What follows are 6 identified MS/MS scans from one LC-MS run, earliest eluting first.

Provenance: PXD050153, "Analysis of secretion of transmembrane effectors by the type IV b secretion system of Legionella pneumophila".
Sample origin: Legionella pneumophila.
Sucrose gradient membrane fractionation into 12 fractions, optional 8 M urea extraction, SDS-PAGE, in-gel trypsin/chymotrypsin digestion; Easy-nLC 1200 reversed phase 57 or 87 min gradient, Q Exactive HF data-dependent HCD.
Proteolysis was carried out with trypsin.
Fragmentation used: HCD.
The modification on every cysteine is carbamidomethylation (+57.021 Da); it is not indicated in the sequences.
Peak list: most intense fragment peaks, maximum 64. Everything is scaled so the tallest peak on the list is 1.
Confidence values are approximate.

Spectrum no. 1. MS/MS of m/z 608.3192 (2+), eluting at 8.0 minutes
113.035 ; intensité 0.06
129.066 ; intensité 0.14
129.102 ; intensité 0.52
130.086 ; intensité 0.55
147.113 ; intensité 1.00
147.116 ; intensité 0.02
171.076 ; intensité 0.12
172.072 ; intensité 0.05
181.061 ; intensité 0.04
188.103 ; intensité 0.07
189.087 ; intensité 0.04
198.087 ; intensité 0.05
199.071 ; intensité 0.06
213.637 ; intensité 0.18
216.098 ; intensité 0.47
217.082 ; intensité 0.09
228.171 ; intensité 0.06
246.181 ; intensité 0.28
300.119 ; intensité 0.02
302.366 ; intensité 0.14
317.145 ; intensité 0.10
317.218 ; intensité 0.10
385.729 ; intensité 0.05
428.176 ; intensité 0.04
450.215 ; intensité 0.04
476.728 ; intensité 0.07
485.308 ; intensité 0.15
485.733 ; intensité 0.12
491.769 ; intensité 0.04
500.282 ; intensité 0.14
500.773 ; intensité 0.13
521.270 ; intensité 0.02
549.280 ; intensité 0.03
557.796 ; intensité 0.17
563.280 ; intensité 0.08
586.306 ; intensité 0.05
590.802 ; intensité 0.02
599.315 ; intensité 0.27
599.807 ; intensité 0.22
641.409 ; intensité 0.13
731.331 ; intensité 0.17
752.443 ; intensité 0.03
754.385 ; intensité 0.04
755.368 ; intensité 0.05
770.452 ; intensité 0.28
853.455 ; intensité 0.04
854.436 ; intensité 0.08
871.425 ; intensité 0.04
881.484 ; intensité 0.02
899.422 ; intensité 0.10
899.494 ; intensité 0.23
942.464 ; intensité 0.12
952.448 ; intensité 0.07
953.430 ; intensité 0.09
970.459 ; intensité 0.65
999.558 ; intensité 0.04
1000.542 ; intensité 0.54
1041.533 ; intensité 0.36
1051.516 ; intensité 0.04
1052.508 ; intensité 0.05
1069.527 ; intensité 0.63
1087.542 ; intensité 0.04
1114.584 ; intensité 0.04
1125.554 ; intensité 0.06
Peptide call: TNTQ(+0.98)ERPAAVK
Chance of being right: 0.99
Molecular formula: C50H86N16O19
Matched peaks: y1 at 147.113, y2 at 246.181, y3 at 317.218, y5 at 485.308, y6 at 641.409, y7 at 770.452, y7^2 at 385.729, y8 at 899.494, y9 at 1000.542, y9^2 at 500.773, y10 at 1114.584, y10^2 at 557.796, b2 at 216.098, b3 at 317.145, b6 at 731.331, b8 at 899.422, b8^2 at 450.215, b9 at 970.459, b9^2 at 485.733, b10 at 1069.527, y1-H2O at 129.102, y1-NH3 at 130.086, y2-H2O at 228.171, y7-H2O at 752.443, y8-H2O at 881.484, y9-H2O^2 at 491.769, y10-NH3^2 at 549.280, b2-H2O at 198.087, b2-NH3 at 199.071, b3-NH3 at 300.119, b4-H2O at 428.176, b9-H2O at 952.448, b9-NH3 at 953.430, b9-H2O^2 at 476.728, b10-H2O at 1051.516, b10-NH3 at 1052.508, a2 at 188.103, a8 at 871.425, a9 at 942.464, a10 at 1041.533, parent-H2O^2 at 599.315, parent-NH3^2 at 599.807

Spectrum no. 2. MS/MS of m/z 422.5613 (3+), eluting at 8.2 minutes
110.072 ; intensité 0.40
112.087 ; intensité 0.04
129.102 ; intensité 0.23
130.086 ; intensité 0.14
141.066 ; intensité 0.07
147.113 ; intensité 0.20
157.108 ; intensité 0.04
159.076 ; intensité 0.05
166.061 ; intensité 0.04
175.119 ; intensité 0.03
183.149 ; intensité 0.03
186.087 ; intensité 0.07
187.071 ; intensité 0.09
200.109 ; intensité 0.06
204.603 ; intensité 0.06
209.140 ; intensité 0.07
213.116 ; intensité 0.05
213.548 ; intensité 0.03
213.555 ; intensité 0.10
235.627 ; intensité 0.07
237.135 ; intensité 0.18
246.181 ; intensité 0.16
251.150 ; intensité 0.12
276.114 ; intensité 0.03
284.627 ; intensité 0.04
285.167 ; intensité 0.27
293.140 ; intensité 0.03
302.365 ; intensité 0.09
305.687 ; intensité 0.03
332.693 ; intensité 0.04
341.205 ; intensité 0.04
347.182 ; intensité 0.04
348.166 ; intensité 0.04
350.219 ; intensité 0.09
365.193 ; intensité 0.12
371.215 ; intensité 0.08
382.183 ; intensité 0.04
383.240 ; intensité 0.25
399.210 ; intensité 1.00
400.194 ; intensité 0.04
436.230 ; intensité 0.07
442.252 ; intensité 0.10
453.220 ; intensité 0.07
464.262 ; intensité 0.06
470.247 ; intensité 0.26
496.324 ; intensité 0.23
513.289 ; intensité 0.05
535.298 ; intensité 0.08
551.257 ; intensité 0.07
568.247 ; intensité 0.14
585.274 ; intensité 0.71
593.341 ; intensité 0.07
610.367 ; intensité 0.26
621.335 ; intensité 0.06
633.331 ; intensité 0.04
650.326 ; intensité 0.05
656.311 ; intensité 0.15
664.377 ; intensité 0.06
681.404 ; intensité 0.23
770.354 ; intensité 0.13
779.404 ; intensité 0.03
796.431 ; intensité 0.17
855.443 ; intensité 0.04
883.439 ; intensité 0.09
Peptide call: RQNADANLHVK
Chance of being right: 0.99
Molecular formula: C52H88N20O17
Protein: Uncharacterized protein (C3928_07205, A0A0C9MJM3)
Matched peaks: y1 at 147.113, y2 at 246.181, y3 at 383.240, y4 at 496.324, y5 at 610.367, y5^2 at 305.687, y6 at 681.404, y6^2 at 341.205, y7 at 796.431, b2 at 285.167, b3 at 399.210, b3^2 at 200.109, b4 at 470.247, b4^2 at 235.627, b5 at 585.274, b5^2 at 293.140, b6 at 656.311, b7 at 770.354, b8 at 883.439, y1-H2O at 129.102, y1-NH3 at 130.086, y5-NH3 at 593.341, y6-NH3 at 664.377, y6-NH3^2 at 332.693, y7-NH3 at 779.404, b3-NH3 at 382.183, b4-NH3 at 453.220, b5-NH3 at 568.247, b5-NH3^2 at 284.627, a3 at 371.215, a4 at 442.252, a8 at 855.443, internal AD-CO at 159.076, internal NA at 186.087, internal AD at 187.071, internal HV-CO at 209.140, internal HV at 237.135, internal LH at 251.150, internal LHV at 350.219, internal NLH at 365.193, internal ANLH at 436.230, internal NLHV at 464.262, imm. H at 110.072, imm. R-NH3 at 112.087

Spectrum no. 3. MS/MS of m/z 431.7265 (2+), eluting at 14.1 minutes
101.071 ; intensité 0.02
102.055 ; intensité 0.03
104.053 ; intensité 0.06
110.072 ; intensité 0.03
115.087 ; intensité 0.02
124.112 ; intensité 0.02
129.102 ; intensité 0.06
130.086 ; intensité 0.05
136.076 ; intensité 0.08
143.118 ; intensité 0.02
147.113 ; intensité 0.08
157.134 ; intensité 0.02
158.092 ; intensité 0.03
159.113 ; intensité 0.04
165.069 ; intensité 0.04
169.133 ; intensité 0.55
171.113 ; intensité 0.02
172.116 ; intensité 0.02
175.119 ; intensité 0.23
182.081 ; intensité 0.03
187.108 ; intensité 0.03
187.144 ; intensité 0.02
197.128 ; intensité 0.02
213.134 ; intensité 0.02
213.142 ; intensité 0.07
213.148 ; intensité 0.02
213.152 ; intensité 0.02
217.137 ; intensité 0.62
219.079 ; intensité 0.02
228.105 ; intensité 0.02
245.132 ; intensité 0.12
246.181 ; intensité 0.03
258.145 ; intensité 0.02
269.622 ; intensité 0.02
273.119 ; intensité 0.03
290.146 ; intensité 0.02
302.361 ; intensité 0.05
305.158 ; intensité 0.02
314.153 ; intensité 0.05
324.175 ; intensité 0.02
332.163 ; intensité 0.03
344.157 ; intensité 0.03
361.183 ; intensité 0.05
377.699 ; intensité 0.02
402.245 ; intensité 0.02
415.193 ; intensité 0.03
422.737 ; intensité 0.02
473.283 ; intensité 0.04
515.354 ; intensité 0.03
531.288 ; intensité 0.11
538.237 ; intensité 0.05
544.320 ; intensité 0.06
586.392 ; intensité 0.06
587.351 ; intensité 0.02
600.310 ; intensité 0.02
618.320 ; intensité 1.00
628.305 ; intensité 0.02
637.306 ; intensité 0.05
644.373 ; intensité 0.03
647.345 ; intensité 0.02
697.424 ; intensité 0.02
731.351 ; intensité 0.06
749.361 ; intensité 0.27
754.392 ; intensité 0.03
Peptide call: IMSVAADR
Chance of being right: 0.99
Molecular formula: C35H63N11O12S
Matched peaks: y1 at 175.119, y2 at 290.146, y3 at 361.183, y5 at 531.288, y6 at 618.320, y7 at 749.361, b2 at 245.132, b3 at 332.163, y1-NH3 at 158.092, y2-NH3 at 273.119, y3-NH3 at 344.157, y4-NH3 at 415.193, y6-H2O at 600.310, y7-H2O at 731.351, b3-H2O at 314.153, a2 at 217.137, internal VA-CO at 143.118, internal SV-CO at 159.113, internal VA at 171.113, internal SV at 187.108, internal MS at 219.079, internal SVA at 258.145, imm. M at 104.053

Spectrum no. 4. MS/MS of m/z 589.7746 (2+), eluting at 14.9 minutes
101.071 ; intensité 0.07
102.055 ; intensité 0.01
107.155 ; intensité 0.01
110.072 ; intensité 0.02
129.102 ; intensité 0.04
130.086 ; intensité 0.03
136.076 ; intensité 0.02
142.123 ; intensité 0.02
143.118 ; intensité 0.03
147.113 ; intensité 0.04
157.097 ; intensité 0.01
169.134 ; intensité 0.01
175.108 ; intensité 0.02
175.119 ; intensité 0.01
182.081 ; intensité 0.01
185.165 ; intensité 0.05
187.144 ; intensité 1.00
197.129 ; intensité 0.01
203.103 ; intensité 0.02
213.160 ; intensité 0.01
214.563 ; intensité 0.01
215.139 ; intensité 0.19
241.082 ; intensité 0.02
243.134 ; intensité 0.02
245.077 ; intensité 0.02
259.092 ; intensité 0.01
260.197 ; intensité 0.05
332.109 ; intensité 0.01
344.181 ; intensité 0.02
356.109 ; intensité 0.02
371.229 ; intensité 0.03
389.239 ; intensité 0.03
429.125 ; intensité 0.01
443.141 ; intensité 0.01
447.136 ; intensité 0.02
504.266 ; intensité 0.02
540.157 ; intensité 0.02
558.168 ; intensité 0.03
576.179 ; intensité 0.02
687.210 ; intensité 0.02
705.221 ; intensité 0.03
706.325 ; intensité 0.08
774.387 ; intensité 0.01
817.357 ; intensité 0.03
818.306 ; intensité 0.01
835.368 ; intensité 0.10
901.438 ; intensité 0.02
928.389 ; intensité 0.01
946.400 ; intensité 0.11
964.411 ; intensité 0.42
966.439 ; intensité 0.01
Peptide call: TIEEDSDELK
Chance of being right: 0.99
Molecular formula: C48H79N11O23
Matched peaks: y1 at 147.113, y2 at 260.197, y3 at 389.239, y4 at 504.266, y6 at 706.325, y7 at 835.368, y8 at 964.411, b2 at 215.139, b3 at 344.181, y1-H2O at 129.102, y1-NH3 at 130.086, y3-H2O at 371.229, y7-H2O at 817.357, y8-H2O at 946.400, b2-H2O at 197.129, a2 at 187.144, internal EE-H2O at 241.082, internal IE at 243.134, internal ED at 245.077, internal EE at 259.092, internal EDS at 332.109, internal EDSD at 447.136, imm. E at 102.055

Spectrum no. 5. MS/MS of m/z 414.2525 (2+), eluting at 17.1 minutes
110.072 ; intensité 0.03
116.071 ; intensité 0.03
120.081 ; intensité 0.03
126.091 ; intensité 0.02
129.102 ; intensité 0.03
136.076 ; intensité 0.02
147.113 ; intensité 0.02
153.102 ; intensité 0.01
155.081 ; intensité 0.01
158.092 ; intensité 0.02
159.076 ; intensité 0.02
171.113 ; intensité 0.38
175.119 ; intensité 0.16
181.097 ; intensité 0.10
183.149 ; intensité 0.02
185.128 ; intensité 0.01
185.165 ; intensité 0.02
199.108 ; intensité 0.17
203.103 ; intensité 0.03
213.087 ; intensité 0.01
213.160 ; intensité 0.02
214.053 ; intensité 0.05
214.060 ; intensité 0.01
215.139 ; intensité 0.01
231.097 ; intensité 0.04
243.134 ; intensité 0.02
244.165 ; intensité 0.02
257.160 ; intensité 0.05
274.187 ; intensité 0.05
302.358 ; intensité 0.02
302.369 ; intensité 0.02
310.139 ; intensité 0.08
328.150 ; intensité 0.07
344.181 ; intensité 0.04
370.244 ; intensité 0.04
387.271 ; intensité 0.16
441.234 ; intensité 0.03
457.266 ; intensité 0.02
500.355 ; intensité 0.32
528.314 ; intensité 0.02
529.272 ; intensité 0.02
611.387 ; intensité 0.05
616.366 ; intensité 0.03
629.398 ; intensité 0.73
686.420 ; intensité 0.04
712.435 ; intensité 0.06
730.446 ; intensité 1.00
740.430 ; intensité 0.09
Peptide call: PTEIIVR
Chance of being right: 0.99
Molecular formula: C37H66N10O11
Matched peaks: y1 at 175.119, y2 at 274.187, y3 at 387.271, y4 at 500.355, y5 at 629.398, y6 at 730.446, b2 at 199.108, b3 at 328.150, b4 at 441.234, y1-NH3 at 158.092, y2-NH3 at 257.160, y3-NH3 at 370.244, y5-H2O at 611.387, y6-H2O at 712.435, b2-H2O at 181.097, b3-H2O at 310.139, a2 at 171.113, internal IV-CO at 185.165, internal TE-CO at 203.103, internal TE-H2O at 213.087, internal IV at 213.160, internal EI-CO at 215.139, internal TE at 231.097, internal EI at 243.134, internal TEI at 344.181, internal TEII at 457.266

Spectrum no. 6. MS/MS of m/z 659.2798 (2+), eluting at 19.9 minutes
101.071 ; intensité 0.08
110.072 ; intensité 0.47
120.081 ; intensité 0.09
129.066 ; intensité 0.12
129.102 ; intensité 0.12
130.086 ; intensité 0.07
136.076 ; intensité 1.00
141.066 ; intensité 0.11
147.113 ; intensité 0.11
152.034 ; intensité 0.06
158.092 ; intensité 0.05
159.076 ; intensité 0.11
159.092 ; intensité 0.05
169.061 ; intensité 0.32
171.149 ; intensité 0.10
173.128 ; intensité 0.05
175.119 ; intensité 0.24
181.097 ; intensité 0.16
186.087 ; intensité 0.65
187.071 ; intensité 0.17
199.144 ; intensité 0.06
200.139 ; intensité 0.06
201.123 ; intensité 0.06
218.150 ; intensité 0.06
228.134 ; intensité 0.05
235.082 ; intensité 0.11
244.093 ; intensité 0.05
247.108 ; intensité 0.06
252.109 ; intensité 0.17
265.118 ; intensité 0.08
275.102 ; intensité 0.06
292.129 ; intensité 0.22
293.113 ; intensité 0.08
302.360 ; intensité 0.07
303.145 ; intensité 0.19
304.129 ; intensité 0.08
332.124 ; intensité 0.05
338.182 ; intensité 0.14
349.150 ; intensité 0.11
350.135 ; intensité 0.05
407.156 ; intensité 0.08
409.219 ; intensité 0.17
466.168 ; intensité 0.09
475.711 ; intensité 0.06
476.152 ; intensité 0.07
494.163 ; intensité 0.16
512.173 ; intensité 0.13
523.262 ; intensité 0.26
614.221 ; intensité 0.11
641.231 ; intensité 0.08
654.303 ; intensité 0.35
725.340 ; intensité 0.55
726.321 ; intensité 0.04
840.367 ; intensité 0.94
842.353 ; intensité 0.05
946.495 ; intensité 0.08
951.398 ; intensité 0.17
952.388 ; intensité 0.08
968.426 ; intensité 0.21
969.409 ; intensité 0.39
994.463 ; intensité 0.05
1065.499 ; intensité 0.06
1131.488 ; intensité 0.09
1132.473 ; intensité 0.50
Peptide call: GQYQ(+0.98)DAMNAYR
Chance of being right: 0.98
Molecular formula: C55H80N16O20S
Matched peaks: y1 at 175.119, y2 at 338.182, y3 at 409.219, y4 at 523.262, y5 at 654.303, y6 at 725.340, y7 at 840.367, y8 at 969.409, y9 at 1132.473, b2 at 186.087, b3 at 349.150, y8-H2O at 951.398, y8-NH3 at 952.388, b2-NH3 at 169.061, b3-NH3 at 332.124, a2 at 158.092, internal DA-CO at 159.076, internal DA at 187.071, internal YQ(+0.98)-CO at 265.118, internal QY at 292.129, internal YQ(+0.98) at 293.113, imm. Q at 101.071, imm. Y at 136.076